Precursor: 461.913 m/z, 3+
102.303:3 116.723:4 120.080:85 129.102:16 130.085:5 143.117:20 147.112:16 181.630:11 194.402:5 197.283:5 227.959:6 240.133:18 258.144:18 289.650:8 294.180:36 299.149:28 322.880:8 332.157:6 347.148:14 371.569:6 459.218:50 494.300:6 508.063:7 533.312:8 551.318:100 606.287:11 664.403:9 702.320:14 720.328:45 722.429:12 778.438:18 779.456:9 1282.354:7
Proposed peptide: KSEGGFGGLGSLFK (very high, 98%)
Modified residues: none | Chemical formula: C63H98N16O19 | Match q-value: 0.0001 | Precursor neutral mass: 1382.717 Da
What each peak is: 120.080 -> immonium F; 129.102 -> y(1)-H2O; 130.085 -> y(1)-NH3; 147.112 -> y(1); 240.133 -> int LGS-H2O; 258.144 -> int LGS; 294.180 -> y(2); 332.157 -> b(7)++; 459.218 -> b(5); 494.300 -> y(4); 533.312 -> y(5)-H2O; 551.318 -> y(5); 606.287 -> b(6); 664.403 -> y(6); 702.320 -> b(8)-H2O; 720.328 -> b(8); 778.438 -> y(8)

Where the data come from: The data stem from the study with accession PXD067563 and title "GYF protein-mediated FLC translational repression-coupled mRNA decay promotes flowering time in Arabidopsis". Organism of origin: Arabidopsis thaliana. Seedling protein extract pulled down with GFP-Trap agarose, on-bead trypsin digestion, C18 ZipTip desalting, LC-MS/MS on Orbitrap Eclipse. Experimental condition: material: seedlings; time: 1 week old; genotype: wild type; treatment: GFP-Trap pull-down; extract: GFP-Trap immunoprecipitate, on-bead digest. The digest was prepared with trypsin. The instrument in this experiment was Orbitrap Eclipse; ions were fragmented by HCD.